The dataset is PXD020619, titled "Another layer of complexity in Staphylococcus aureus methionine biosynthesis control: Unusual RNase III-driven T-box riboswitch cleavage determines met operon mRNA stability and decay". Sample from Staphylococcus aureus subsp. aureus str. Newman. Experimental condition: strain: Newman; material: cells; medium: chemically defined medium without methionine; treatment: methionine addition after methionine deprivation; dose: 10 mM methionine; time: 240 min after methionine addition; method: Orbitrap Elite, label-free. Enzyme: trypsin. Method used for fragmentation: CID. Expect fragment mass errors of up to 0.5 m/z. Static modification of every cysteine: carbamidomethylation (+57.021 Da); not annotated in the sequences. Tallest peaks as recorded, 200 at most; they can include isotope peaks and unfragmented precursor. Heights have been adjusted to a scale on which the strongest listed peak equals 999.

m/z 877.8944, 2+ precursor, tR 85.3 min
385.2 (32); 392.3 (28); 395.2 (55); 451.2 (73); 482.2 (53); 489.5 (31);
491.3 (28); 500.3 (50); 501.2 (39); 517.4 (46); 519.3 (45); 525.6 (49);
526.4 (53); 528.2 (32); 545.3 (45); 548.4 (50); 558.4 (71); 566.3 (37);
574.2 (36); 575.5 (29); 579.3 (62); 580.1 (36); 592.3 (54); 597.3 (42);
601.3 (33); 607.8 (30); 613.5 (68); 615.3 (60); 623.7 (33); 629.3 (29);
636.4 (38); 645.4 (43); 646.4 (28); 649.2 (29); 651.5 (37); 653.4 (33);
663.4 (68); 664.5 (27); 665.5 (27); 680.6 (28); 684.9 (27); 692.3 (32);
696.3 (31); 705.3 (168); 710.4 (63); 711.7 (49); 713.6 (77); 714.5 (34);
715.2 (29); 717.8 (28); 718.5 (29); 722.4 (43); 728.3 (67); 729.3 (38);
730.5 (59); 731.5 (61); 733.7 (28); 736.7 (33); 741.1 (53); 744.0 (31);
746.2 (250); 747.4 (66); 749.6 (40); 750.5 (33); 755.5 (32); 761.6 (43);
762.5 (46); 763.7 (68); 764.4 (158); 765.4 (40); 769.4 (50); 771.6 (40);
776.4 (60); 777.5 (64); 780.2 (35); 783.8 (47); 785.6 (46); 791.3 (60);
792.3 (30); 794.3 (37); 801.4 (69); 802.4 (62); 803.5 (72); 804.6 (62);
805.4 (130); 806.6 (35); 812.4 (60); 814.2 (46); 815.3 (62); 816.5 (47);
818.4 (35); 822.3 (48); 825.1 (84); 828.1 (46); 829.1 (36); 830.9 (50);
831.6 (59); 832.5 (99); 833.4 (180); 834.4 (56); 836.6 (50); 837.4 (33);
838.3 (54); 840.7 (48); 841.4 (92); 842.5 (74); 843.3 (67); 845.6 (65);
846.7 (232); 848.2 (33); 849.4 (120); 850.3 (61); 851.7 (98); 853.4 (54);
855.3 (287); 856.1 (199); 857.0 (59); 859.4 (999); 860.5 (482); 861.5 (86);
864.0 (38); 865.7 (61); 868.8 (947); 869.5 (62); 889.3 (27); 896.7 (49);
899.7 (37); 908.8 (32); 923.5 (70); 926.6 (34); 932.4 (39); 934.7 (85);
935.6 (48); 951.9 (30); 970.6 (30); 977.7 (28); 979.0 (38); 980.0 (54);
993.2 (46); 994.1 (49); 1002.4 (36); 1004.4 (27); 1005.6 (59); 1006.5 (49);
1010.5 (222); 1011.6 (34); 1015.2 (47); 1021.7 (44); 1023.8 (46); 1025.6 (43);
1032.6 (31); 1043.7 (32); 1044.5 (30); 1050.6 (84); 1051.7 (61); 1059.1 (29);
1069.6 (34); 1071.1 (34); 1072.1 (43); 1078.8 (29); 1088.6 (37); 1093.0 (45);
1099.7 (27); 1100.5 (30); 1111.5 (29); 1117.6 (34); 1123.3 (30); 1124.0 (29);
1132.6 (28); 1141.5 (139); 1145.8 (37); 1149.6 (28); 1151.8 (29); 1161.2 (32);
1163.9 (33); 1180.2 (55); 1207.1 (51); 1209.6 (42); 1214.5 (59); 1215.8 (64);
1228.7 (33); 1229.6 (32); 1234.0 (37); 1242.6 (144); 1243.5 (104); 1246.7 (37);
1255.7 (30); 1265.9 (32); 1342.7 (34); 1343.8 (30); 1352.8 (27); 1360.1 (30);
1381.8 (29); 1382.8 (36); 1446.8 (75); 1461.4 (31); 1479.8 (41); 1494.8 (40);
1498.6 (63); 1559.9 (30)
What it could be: {"QQQQTMSSMFYTFK": 0.99}
Modifications: none; Chemical formula: C77H115N19O24S2; Precursor error: -3.5 ppm; Backbone bonds with an ion: 8 of 13; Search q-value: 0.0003; Protein's organism: Staphylococcus aureus; Neutral mass: 1753.774 Da; Order not shown by the fragments: S8-M9, T12-K14
Peak identities: b3 at 385.2, y3 at 395.2, y4 at 558.4, y5 at 705.3, b7-17 at 815.3, b7 at 832.5, precursor-18^2 at 868.8, y8 at 1010.5, y8 13C at 1011.6, b9 at 1050.6, b9 13C at 1051.7, y9 at 1141.5, y10 at 1242.6, y10 13C at 1243.5